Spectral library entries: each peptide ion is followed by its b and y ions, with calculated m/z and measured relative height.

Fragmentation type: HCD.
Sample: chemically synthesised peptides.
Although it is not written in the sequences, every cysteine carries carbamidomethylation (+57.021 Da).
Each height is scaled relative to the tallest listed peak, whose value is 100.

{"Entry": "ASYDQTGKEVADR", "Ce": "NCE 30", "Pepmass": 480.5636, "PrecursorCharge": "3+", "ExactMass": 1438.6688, "x": [159.076, 175.119, 181.095, 290.146, 359.198, 361.183, 387.709, 438.233, 460.251, 502.262, 559.775, 589.294, 641.307, 684.823, 717.389, 774.410, 875.458], "intensity": [30.3, 25.6, 4.0, 4.1, 3.6, 12.8, 3.2, 12.8, 14.8, 21.6, 72.1, 13.2, 100.0, 57.2, 7.7, 16.5, 13.0], "annotation": ["b2+", "y1+", "y3++", "y2+", "y6++", "y3+", "y7++", "y8++", "y4+", "y9++", "y10++", "y5+", "y11++", "y12++", "y6+", "y7+", "y8+"]}

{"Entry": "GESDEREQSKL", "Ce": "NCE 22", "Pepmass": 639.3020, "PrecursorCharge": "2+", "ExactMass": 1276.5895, "x": [187.071, 260.197, 389.130, 445.241, 546.270, 573.755, 803.317, 889.474, 931.375, 1018.407, 1091.533], "intensity": [13.4, 14.8, 7.7, 31.9, 59.5, 100.0, 8.3, 12.4, 31.8, 57.9, 9.1], "annotation": ["b2+", "y2+", "b4+", "y7++", "y9++", "b10++", "b7+", "y7+", "b8+", "b9+", "y9+"]}

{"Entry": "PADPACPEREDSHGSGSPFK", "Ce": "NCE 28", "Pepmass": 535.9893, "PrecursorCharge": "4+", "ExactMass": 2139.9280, "x": [147.113, 169.097, 284.124, 381.177, 391.234, 408.704, 452.214, 452.220, 488.205, 507.213, 510.571, 584.241, 587.593, 619.759, 619.944, 622.320, 658.287, 663.275, 665.615, 679.341, 681.966, 765.353, 845.368, 880.886, 929.413], "intensity": [14.1, 22.0, 31.5, 1.7, 2.0, 2.7, 34.5, 34.5, 7.2, 5.4, 4.0, 10.1, 2.8, 23.3, 100.0, 5.4, 52.9, 4.9, 4.5, 17.2, 35.8, 12.7, 3.9, 3.8, 2.1], "annotation": ["y1+", "b2+", "b3+", "b4+", "y3+", "y8++", "b5+", "y9++", "b13+++", "b14+++", "y14+++", "b17+++", "y16+++", "b11++", "y17+++", "y6+", "y18+++", "b12++", "b19+++", "y7+", "y19+++", "y14++", "y15++", "y16++", "y17++"]}

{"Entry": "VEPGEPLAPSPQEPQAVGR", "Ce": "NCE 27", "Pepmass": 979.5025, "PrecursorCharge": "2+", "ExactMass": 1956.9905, "x": [175.119, 229.118, 232.140, 326.171, 331.209, 383.193, 402.246, 491.259, 512.235, 583.302, 609.288, 618.820, 627.357, 722.372, 723.889, 756.400, 788.410, 793.409, 865.447, 929.968, 977.494, 981.511, 1068.543, 1165.596, 1236.633, 1331.648, 1349.717, 1446.770, 1729.887], "intensity": [1.4, 5.1, 12.5, 0.7, 3.7, 1.9, 2.3, 2.5, 13.2, 8.6, 0.7, 6.7, 17.2, 4.1, 42.3, 2.7, 2.2, 23.4, 100.0, 1.4, 1.8, 11.8, 3.2, 94.6, 16.5, 1.4, 2.2, 31.2, 1.4], "annotation": ["y1+", "b2+", "y2+", "b3+", "y3+", "b4+", "y4+", "y9++", "b5+", "y11++", "b6+", "y12++", "y6+", "b7+", "y14++", "y7+", "y15++", "b8+", "y17++", "y18++", "b10+", "y9+", "y10+", "y11+", "y12+", "b13+", "y13+", "y14+", "y17+"]}

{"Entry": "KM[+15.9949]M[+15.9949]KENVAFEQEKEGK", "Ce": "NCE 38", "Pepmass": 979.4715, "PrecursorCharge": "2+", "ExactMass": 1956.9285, "x": [147.113, 204.134, 276.138, 333.177, 461.272, 590.314, 718.373, 847.416, 994.484, 1065.521, 1164.589, 1278.632, 1407.675], "intensity": [16.3, 79.2, 36.3, 89.7, 100.0, 51.1, 38.0, 44.0, 54.4, 84.7, 24.8, 40.8, 27.5], "annotation": ["y1+", "y2+", "b2+", "y3+", "y4+", "y5+", "y6+", "y7+", "y8+", "y9+", "y10+", "y11+", "y12+"]}

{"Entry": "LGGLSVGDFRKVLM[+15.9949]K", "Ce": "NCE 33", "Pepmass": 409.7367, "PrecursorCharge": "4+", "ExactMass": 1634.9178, "x": [147.113, 171.113, 212.137, 228.134, 264.170, 294.148, 313.193, 341.218, 351.536, 370.543, 395.752, 403.566, 407.232, 428.250, 469.286, 489.278, 497.278, 506.301, 526.800, 555.310, 604.845, 634.396, 648.361, 704.903, 937.565, 1052.592, 1109.614], "intensity": [27.9, 41.0, 12.4, 55.9, 0.6, 33.0, 7.0, 6.4, 1.6, 5.1, 2.7, 1.4, 17.2, 9.3, 90.5, 0.7, 0.6, 4.5, 8.4, 100.0, 35.6, 3.0, 91.4, 2.6, 2.9, 0.9, 6.2], "annotation": ["y1+", "b2+", "y5+++", "b3+", "y6+++", "y2+", "y7+++", "b4+", "y8+++", "y9+++", "y6++", "y10+++", "y3+", "b5+", "y7++", "y13+++", "b14+++", "y4+", "y8++", "y9++", "y10++", "y5+", "y11++", "y12++", "y7+", "y8+", "y9+"]}

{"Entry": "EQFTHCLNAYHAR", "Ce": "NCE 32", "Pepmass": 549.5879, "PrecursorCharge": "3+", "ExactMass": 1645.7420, "x": [175.119, 192.111, 246.156, 258.108, 273.643, 309.161, 366.183, 383.215, 402.161, 405.177, 422.725, 502.740, 515.724, 546.278, 551.243, 571.270, 617.315, 621.793, 643.283, 695.328, 731.358, 759.357, 803.314, 844.442, 916.398, 1004.473, 1030.441, 1101.478, 1141.532, 1242.580], "intensity": [23.6, 26.3, 41.2, 21.1, 17.9, 12.8, 15.5, 100.0, 1.6, 2.9, 2.9, 20.5, 3.0, 75.2, 2.3, 92.5, 63.8, 44.0, 2.6, 69.4, 64.6, 5.0, 4.8, 27.3, 3.7, 42.7, 1.8, 3.7, 5.2, 0.9], "annotation": ["y1+", "y3++", "y2+", "b2+", "y4++", "y5++", "y6++", "y3+", "b6++", "b3+", "y7++", "y8++", "b8++", "y4+", "b9++", "y9++", "y5+", "y10++", "b5+", "y11++", "y6+", "y12++", "b6+", "y7+", "b7+", "y8+", "b8+", "b9+", "y9+", "y10+"]}

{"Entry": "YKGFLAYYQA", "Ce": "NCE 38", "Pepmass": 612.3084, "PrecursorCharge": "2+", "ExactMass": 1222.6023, "x": [218.114, 292.166, 340.692, 349.187, 381.177, 422.224, 496.255, 609.340, 680.377, 843.440, 1006.503], "intensity": [98.1, 60.1, 1.4, 23.2, 19.5, 2.1, 25.3, 27.3, 100.0, 95.9, 10.7], "annotation": ["y2+", "b2+", "b6++", "b3+", "y3+", "b7++", "b4+", "b5+", "b6+", "b7+", "b8+"]}

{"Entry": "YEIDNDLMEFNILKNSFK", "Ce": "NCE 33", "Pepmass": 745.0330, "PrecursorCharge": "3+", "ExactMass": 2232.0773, "x": [147.113, 293.113, 294.181, 368.721, 381.213, 406.197, 425.263, 482.285, 495.256, 521.224, 555.819, 620.340, 623.351, 685.860, 736.435, 742.403, 750.294, 799.916, 849.519, 856.937, 863.378, 914.451, 963.562, 970.993, 1035.514, 1110.631, 1239.673, 1370.714, 1483.798, 1598.825], "intensity": [12.5, 100.0, 9.3, 0.6, 9.3, 2.9, 0.6, 1.0, 23.3, 2.3, 6.1, 5.9, 26.6, 16.0, 29.4, 14.2, 3.9, 9.7, 11.4, 16.7, 2.0, 30.8, 20.3, 26.8, 5.2, 25.5, 28.0, 21.4, 4.1, 2.1], "annotation": ["y1+", "b2+", "y2+", "y6++", "y3+", "b3+", "y7++", "y8++", "y4+", "b4+", "y9++", "y10++", "y5+", "y11++", "y6+", "y12++", "b6+", "y13++", "y7+", "y14++", "b7+", "y15++", "y8+", "y16++", "y17++", "y9+", "y10+", "y11+", "y12+", "y13+"]}

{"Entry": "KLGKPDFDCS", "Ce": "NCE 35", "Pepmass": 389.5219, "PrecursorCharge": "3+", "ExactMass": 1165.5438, "x": [106.050, 214.155, 242.186, 262.681, 266.081, 299.208, 320.195, 393.729, 427.303, 451.243, 639.382, 786.451, 901.478], "intensity": [100.0, 1.1, 12.6, 2.7, 4.1, 16.8, 13.4, 24.8, 18.8, 52.5, 8.1, 5.7, 4.0], "annotation": ["y1+", "b4++", "b2+", "b5++", "y2+", "b3+", "b6++", "b7++", "b4+", "b8++", "b6+", "b7+", "b8+"]}

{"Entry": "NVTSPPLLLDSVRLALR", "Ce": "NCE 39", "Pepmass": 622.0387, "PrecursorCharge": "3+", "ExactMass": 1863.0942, "x": [175.119, 214.119, 288.203, 315.166, 359.240, 407.767, 465.280, 472.324, 521.822, 578.364, 634.906, 683.432, 731.959, 775.475, 814.526, 825.999, 875.533, 929.553, 1042.637, 1155.721, 1365.858], "intensity": [29.2, 27.5, 1.7, 6.4, 3.2, 31.0, 4.7, 4.0, 4.8, 11.4, 10.2, 51.4, 100.0, 37.4, 13.6, 82.4, 1.3, 3.5, 4.4, 2.2, 3.5], "annotation": ["y1+", "b2+", "y2+", "b3+", "y3+", "y7++", "y8++", "y4+", "y9++", "y10++", "y11++", "y12++", "y13++", "y14++", "y7+", "y15++", "y16++", "y8+", "y9+", "y10+", "y12+"]}

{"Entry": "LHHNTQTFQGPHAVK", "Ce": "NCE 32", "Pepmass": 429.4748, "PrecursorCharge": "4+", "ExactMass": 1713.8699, "x": [147.113, 227.642, 246.181, 251.150, 251.630, 276.169, 302.154, 304.679, 317.218, 366.183, 368.709, 388.209, 416.707, 442.243, 454.277, 492.767, 502.252, 551.330, 603.300, 608.352, 731.358, 736.410, 832.406, 883.478, 984.526], "intensity": [36.5, 1.7, 12.5, 34.7, 12.8, 8.6, 29.9, 13.3, 24.4, 6.5, 1.9, 37.0, 12.1, 16.2, 20.8, 8.0, 19.2, 23.3, 16.2, 100.0, 2.4, 30.2, 2.0, 18.5, 10.0], "annotation": ["y1+", "y4++", "y2+", "b2+", "b4++", "y5++", "b5++", "y6++", "y3+", "b6++", "y7++", "b3+", "b7++", "y8++", "y4+", "y9++", "b4+", "y5+", "b5+", "y6+", "b6+", "y7+", "b7+", "y8+", "y9+"]}